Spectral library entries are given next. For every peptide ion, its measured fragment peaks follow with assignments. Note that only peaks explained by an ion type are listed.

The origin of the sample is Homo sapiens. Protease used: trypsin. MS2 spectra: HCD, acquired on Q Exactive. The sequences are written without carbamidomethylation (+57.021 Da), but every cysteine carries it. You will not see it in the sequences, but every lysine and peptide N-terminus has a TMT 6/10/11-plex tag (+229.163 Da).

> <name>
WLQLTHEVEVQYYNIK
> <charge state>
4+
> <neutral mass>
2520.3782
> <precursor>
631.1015
Product m/z	RelativeIntensity	Ion
136.08	100	imm. Y
230.17	30	cleaved tag
239.11	4	internal TH
250.12	4	internal YN-28
267.11	6	internal HE
278.11	4	internal YN
376.28	80	y1
416.25	5	b1
489.36	30	y2
495.22	4	internal HEVE
495.79	13	b6-18^2+
504.80	28	b6^2+
529.34	7	b2
569.32	98	b7^2+
586.38	14	y3-17
603.40	49	y3
618.85	53	b8^2+
657.39	15	b3
674.37	4	b9-18^2+
683.37	99	b9^2+
732.91	26	b10^2+
749.44	8	y4-17
766.47	11	y4
770.48	13	b4
796.94	15	b11^2+
853.52	11	b5-18
871.53	36	b5
929.53	4	y5
1008.58	5	b6
Match probability: 99%

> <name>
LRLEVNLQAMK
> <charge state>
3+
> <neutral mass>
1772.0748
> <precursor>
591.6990
Product m/z	RelativeIntensity	Ion
230.17	100	cleaved tag
315.26	9	a1
343.25	19	b1
362.73	14	b4-17^2+
371.24	17	b4^2+
376.28	74	y1
412.27	9	b5-17^2+
477.80	41	b6^2+
482.33	9	b2-17
507.32	33	y2
534.34	17	b7^2+
578.35	46	y3
595.41	10	b3-17
598.37	18	b8^2+
689.39	17	y4-17
706.41	13	y4
724.46	39	b4-17
741.48	11	b4
823.53	14	b5-17
937.57	11	b6-17
954.59	25	b6
1039.68	13	a7
1067.68	7	b7
Match probability: 99%

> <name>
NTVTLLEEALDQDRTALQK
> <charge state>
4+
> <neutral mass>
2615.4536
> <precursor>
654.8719
Product m/z	RelativeIntensity	Ion
215.14	14	internal TL
230.17	39	cleaved tag
231.10	5	internal EE-28
241.08	11	internal EE-18
243.13	21	internal LE
259.09	14	internal EE
344.21	9	b1
376.28	52	y1
417.27	6	a2
445.26	34	b2
473.31	34	y6^2+
487.31	10	y2-17
504.34	32	y2
516.34	7	a3
530.82	9	y7^2+
544.33	37	b3
586.34	8	y8-17^2+
594.85	63	y8^2+
617.42	12	y3
627.37	67	b4-18
645.38	99	b4
652.36	48	y9^2+
688.46	10	y4
708.91	47	y10^2+
730.47	9	a5
740.45	26	b5-18
744.42	47	y11^2+
758.46	100	b5
789.51	11	y5
799.94	9	y12-18^2+
808.95	39	y12^2+
864.46	8	y13-18^2+
871.55	29	b6
873.47	35	y13^2+
930.01	7	y14^2+
1000.60	13	b7
1129.64	5	b8
Match probability: 99%

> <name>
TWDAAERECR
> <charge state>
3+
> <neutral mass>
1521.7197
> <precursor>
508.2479
Product m/z	RelativeIntensity	Ion
143.08	7	internal AA
158.09	10	y1-17
159.09	30	imm. W
175.12	28	y1
230.17	58	cleaved tag
303.22	7	a1
310.65	12	y4^2+
318.12	11	y2-17
331.22	17	b1
335.15	47	y2
437.70	5	y7-17^2+
446.18	6	y3-18
446.21	87	y7^2+
464.19	18	y3
489.30	6	a2
517.30	12	b2
530.27	7	b7^2+
596.76	6	y9^2+
603.27	15	y4-17
632.32	100	b3
703.36	26	b4
732.31	24	y5-17
774.40	6	b5
803.35	17	y6-17
874.38	12	y7-17
989.41	11	y8-17
Match probability: 99%